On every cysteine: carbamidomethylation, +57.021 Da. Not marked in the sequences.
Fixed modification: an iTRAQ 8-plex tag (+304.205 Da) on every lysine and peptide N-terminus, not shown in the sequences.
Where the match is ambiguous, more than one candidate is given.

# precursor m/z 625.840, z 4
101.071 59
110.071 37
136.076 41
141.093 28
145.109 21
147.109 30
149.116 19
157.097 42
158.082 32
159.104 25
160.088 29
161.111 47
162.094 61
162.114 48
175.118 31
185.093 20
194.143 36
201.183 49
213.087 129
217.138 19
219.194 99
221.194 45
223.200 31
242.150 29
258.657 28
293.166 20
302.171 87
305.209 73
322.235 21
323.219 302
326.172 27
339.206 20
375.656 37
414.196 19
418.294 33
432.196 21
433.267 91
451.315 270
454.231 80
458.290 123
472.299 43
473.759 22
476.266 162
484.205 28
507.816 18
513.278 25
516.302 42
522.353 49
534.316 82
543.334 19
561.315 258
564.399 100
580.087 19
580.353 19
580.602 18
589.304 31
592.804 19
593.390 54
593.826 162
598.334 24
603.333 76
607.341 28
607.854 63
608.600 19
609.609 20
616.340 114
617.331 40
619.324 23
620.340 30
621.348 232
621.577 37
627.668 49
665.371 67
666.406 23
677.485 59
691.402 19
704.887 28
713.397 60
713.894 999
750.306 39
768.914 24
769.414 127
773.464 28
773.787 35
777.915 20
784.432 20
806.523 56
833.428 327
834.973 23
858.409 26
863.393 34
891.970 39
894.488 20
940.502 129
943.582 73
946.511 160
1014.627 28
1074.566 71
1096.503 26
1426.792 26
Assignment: QTSPDLQPDEAAHELIK [99%]
Modifications: only the fixed ones
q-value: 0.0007
Source protein: BSD domain-containing protein (PHATRDRAFT_46484, B7G1E0)
Residues: 300-316
Neutral mass: 2499.331 Da
Labelled peaks: 101.071 = Imm-Q, 110.071 = Imm-H, 157.097 = int(SP-CO), 185.093 = int(SP), 213.087 = int(PD), 242.150 = int(LQ), 305.209 = cleaved tag, 326.172 = int(PDL), 433.267 = b(1), 451.315 = y(1), 454.231 = int(PDLQ), 472.299 = y(5)(2+), 476.266 = y(10)(3+), 484.205 = int(PDEAA), 507.816 = y(6)(2+), 516.302 = b(2)-H2O, 534.316 = b(2), 543.334 = y(7)(2+), 564.399 = y(2), 603.333 = b(3)-H2O, 607.854 = y(8)(2+), 621.348 = b(3), 621.577 = parent-NH3(4+), 665.371 = y(9)(2+), 677.485 = y(3), 704.887 = y(10)-H2O(2+), 713.894 = y(10)(2+), 768.914 = y(11)-H2O(2+), 769.414 = y(11)-NH3(2+), 777.915 = y(11)(2+), 806.523 = y(4), 833.428 = b(5), 891.970 = y(13)(2+), 940.502 = y(14)(2+), 943.582 = y(5), 946.511 = b(6), 1014.627 = y(6), 1074.566 = b(7), 1426.792 = y(10)

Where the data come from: Biological source: Phaeodactylum tricornutum. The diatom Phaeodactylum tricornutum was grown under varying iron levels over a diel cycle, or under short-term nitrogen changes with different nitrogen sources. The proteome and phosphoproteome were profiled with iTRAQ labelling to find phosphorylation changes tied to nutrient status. Trypsin digestion, iTRAQ 8-plex labelling, fractionation, IMAC phosphopeptide enrichment for phospho runs, LC-MS/MS on LTQ Orbitrap Velos or Velos Pro. Experimental condition: material: cells. Protease for the digest: trypsin. Tandem mass spectra were obtained on LTQ Orbitrap Velos.